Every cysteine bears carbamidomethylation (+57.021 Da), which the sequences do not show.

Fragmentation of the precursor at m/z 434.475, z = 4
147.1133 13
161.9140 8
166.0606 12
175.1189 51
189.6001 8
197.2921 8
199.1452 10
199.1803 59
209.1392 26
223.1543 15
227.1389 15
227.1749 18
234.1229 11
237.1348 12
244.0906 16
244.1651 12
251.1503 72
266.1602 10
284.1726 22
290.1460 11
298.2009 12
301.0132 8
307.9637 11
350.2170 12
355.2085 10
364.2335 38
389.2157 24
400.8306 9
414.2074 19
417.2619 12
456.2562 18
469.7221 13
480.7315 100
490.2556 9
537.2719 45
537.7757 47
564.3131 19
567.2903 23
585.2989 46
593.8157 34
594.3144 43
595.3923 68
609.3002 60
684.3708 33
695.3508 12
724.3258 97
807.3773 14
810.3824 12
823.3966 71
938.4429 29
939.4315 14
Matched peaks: y5 at 585.2989, y6 at 684.3708, b8 at 938.4429, y5-H2O at 567.2903, y2 at 284.1726, b5 at 564.3131, y4 at 456.2562, b8++ at 469.7221, y1 at 147.1133, b7 at 810.3824, b6 at 695.3508, y2-H2O at 266.1602, y3 at 355.2085
Proposed sequence: IEHLAMDQLVETAHK (prob. 0.99)
Formula: C75H123N21O24S | Monoisotopic mass: 1733.8771 Da | Matched intensity: 19% | Backbone bonds with an ion: 10 of 14 | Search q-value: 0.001

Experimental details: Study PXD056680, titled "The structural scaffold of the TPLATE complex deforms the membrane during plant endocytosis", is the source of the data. This one is from Arabidopsis thaliana. The study determines the structure and flexibility of the plant TPLATE endocytic complex by integrative structural approaches including crosslinking mass spectrometry. Digestion enzyme: trypsin.